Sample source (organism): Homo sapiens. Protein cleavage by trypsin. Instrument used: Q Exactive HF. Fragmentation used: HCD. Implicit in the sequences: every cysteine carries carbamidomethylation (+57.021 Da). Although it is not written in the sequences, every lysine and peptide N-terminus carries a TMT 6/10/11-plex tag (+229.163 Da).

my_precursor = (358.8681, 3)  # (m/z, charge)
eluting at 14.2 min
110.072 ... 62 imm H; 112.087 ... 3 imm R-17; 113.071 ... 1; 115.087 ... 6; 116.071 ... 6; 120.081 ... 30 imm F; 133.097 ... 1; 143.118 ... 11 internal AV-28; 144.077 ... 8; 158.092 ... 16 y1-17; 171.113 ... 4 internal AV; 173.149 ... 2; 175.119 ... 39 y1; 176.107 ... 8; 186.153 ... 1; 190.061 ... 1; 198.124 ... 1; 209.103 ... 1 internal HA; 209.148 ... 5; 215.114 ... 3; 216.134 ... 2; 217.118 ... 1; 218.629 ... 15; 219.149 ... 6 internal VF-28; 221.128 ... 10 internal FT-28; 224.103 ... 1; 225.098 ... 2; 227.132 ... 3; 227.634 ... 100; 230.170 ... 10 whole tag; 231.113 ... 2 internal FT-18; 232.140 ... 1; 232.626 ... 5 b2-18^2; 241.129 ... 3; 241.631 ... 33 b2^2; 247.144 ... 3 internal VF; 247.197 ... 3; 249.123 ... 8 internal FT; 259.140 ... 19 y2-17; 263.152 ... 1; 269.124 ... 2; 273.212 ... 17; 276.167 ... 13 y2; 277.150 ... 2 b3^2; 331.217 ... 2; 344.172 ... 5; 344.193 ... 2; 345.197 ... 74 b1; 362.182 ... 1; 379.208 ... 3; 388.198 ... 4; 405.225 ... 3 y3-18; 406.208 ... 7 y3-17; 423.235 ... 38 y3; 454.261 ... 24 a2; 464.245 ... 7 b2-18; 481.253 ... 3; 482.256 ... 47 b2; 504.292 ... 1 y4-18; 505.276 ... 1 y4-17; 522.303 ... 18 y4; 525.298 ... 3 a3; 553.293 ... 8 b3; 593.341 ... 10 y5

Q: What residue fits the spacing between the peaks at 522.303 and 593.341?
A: A difference of 71.038 is observed; it matches alanine (A), residue mass 71.037.

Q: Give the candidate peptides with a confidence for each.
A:
1) DHAVFTR	99%

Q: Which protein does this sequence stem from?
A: DnaJ homolog subfamily A member 1 (DNAJA1, P31689), residues 247 to 253.

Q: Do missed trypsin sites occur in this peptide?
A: None.

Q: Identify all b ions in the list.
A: b1, b2 and b3.

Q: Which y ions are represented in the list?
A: y1, y2, y3, y4 and y5.